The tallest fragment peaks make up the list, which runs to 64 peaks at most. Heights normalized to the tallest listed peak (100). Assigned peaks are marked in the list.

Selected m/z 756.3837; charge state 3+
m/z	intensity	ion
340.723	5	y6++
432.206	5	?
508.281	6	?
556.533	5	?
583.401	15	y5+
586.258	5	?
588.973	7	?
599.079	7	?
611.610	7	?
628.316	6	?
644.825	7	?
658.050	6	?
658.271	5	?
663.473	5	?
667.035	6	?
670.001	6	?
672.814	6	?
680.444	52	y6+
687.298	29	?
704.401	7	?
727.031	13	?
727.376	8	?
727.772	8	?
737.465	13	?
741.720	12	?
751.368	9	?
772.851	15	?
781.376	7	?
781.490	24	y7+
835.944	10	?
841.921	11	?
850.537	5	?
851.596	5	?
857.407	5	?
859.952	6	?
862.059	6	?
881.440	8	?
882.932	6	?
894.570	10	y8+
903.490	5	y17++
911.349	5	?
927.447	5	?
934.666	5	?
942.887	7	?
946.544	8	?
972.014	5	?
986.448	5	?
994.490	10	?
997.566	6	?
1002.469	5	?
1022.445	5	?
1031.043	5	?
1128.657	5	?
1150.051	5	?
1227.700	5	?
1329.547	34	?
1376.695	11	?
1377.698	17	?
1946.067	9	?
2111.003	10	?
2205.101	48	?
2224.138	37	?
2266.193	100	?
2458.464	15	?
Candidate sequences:
* M[Oxidation]SVQPTVSLGGFEITPPVVLR plus an aluminium ion in place of three protons (+23.958 Da), site not determined [long shot, 35%]

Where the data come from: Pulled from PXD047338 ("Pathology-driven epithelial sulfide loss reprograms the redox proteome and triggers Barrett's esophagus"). The sample is from Homo sapiens. Conditions of this sample: material: esophageal biopsy. Proteins were subjected to digestion with trypsin. Acquisition instrument: timsTOF Pro 2.